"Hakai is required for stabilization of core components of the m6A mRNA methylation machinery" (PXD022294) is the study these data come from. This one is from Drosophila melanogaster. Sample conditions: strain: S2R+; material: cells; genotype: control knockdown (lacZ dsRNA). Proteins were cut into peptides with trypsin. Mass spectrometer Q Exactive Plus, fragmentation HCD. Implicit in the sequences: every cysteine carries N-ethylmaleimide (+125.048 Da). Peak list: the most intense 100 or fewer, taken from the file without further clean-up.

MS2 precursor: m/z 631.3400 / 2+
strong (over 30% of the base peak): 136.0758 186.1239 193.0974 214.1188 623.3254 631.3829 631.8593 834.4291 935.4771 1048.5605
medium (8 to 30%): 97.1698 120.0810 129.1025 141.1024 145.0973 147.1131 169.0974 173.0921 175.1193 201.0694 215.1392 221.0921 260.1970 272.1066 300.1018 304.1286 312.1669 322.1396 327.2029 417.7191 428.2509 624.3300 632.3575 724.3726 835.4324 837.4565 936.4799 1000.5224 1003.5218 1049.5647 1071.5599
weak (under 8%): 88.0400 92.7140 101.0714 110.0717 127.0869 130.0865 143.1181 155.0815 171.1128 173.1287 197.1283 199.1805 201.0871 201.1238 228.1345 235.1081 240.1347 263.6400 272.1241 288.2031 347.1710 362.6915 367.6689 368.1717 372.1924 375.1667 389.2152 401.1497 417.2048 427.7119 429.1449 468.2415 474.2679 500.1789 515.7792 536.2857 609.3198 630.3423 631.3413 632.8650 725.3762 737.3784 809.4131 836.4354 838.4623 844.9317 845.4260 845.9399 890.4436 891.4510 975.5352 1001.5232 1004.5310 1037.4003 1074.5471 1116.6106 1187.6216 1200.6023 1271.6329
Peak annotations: imm. Q 101.0714 | imm. F 120.0810 | y1 175.1193 | a2 186.1239 | internal-LT-18 197.1283 | b2 214.1188 | internal-LT 215.1392 | b3 327.2029 | y7^2 417.7191 | b4 428.2509 | y8^2 468.2415 | y9-18^2 515.7792 | y5 609.3198 | prec^2 631.3413 | y6 737.3784 | y7 834.4291 | y7 13C 835.4324 | y7 13C2 836.4354 | y8 935.4771 | y8 13C 936.4799 | y9 1048.5605 | y9 13C 1049.5647
Rank 1: NVLTPQFMVGR (99%)
Mods: none; Chemical formula: C56H92N16O15S; Calculated monoisotopic mass: 1260.6649 Da; Error: +0.5 ppm; Explained intensity: 40%; Neutral mass: 1260.665 Da